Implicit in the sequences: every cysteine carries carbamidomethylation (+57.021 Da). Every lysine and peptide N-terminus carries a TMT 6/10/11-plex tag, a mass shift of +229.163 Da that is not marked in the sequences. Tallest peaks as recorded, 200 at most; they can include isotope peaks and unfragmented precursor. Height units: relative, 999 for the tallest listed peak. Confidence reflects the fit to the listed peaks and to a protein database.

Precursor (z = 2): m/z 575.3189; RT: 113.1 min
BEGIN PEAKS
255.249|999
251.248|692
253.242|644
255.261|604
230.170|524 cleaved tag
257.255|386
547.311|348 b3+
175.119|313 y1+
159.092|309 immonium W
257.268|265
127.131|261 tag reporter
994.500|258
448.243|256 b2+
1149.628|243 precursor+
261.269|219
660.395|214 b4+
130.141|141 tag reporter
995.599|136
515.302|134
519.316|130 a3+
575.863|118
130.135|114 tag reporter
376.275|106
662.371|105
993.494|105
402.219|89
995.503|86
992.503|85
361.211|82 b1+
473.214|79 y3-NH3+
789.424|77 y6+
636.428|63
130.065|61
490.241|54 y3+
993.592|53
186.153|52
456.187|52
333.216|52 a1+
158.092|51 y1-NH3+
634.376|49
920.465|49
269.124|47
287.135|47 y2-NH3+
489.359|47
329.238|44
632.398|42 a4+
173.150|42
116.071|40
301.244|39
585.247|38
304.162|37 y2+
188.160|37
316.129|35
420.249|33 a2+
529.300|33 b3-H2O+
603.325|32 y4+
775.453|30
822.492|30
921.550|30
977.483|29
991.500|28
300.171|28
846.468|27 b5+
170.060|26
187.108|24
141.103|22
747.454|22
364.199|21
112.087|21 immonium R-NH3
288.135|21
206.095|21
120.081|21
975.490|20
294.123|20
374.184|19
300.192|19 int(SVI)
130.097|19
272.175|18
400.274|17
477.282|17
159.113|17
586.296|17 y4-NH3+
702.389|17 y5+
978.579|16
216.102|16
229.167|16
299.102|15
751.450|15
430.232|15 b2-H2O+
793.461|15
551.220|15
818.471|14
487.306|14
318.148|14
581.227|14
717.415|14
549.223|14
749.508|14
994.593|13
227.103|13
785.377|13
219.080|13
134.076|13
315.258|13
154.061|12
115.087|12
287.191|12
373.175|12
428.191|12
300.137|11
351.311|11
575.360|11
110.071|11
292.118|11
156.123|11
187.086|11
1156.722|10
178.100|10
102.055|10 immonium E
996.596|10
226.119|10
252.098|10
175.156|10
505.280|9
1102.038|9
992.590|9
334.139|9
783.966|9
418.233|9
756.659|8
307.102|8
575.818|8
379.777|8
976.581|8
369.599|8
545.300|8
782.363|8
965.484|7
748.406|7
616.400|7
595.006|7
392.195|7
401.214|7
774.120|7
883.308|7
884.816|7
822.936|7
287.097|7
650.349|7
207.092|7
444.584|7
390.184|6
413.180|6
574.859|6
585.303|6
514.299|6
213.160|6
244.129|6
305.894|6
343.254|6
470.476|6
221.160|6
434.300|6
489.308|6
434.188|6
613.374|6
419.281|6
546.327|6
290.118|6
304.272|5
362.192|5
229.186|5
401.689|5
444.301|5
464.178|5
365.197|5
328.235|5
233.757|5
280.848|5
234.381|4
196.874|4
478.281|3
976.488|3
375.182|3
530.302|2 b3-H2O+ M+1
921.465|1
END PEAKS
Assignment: MSVIWER
Posterior probability: 99%
Molecular formula: C49[13C]4H85N12[15N]O13S
Theoretical neutral mass: 1148.6215 Da
Backbone bonds with an ion: 6 of 6
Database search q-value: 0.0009
Observed mass: 1148.623 Da
Residues whose order the peaks leave open: none

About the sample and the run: Organism: Cyprinodon variegatus. Conditions of this sample: run type: fraction series; material: liver; sex: male; TMT mix: 5 ethinyl estradiol 100 ng/L pools and 5 solvent control (DMSO) pools; time: 7 days exposure. The protein sample was treated with trypsin for digestion. Acquisition was done on LTQ Orbitrap Elite.